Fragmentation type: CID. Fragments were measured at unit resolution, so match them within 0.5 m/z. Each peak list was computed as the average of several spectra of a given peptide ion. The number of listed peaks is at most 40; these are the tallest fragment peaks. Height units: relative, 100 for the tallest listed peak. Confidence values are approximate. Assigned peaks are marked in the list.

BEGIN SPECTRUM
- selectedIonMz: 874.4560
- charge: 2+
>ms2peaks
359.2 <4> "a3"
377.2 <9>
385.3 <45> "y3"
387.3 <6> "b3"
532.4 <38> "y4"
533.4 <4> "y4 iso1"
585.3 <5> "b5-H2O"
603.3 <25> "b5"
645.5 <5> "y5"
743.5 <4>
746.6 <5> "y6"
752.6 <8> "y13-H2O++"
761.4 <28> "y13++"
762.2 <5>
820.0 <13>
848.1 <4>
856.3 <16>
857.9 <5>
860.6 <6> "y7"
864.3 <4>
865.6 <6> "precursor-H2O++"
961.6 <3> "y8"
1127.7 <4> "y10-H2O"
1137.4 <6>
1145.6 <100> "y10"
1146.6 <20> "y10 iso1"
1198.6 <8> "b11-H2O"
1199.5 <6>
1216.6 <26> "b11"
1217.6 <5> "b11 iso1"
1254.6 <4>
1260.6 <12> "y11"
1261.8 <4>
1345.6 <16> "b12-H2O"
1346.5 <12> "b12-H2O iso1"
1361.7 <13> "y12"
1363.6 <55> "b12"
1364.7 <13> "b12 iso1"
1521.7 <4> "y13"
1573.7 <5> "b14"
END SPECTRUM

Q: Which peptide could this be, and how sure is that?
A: IIC(+57.02)TDPSTNTLFPLR
Posterior probability: 0.99

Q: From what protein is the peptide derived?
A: Acetyl-CoA carboxylase (cut6, P78820), residues 1465 to 1479.

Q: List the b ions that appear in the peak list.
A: b3, b5, b11, b12 and b14.